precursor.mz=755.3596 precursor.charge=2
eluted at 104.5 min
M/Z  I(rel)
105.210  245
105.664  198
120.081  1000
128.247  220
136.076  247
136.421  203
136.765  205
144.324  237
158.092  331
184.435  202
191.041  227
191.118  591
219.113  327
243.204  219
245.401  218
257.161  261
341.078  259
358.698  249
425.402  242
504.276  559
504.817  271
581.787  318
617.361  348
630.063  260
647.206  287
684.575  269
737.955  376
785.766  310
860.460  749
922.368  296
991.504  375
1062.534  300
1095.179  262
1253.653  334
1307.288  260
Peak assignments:
ion	m/z
y(4)	504.276
y(5)	617.361
y(7)	860.460
y(8)	991.504
y(9)	1062.534
b(2)	219.113
y(2)-H2O	257.161
a(2)	191.118
imm(F)	120.081
Best candidate: AFNDAMGWITQQK [high]
Modifications: none
Formula: C67H100N18O20S
Precursor mass error: -2.4 ppm
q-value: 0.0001
Species: Sparus aurata
Precursor neutral mass: 1508.705 Da

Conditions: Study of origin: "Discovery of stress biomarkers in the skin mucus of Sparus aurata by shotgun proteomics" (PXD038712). organism=Sparus aurata. Conditions of this sample: material: skin mucus; treatment: hypoxia. Digested with trypsin. Recorded on Q Exactive.